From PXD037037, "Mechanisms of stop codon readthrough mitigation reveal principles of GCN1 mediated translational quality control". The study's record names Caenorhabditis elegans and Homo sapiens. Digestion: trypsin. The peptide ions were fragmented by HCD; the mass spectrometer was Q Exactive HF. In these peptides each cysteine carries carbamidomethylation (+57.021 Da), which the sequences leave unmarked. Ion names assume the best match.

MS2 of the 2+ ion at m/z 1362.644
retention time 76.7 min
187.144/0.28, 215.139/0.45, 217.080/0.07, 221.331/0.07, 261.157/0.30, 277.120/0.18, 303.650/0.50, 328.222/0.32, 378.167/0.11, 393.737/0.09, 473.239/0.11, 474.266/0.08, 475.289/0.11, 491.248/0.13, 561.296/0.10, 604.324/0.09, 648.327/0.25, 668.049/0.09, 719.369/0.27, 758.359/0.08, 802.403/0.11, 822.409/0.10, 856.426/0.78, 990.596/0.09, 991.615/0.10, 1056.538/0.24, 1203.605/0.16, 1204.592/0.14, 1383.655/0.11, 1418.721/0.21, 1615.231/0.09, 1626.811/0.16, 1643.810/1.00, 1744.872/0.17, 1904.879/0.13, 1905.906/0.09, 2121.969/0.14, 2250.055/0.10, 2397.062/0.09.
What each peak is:
- a2, 187.144
- b2, 215.139
- internal ES, 217.080
- y2, 261.157
- internal FE, 277.120
- b3, 328.222
- y4, 474.266
- b4, 475.289
- y5, 561.296
- b5, 604.324
- y6, 648.327
- y7, 719.369
- b7-H2O, 802.403
- y15++, 822.409
- y8, 856.426
- y10, 1056.538
- y11, 1203.605
- y13, 1418.721
- y15-NH3, 1626.811
- y15, 1643.810
- y16, 1744.872
- y17, 1904.879
- y21, 2397.062
First choice: TLIFESECTPQSQFSIHASSNVNK
ID confidence: confident, 99%
Molecular formula: C117H182N32O41S
Matched intensity: 74%
Organism: Homo sapiens
Measured neutral mass: 2723.273 Da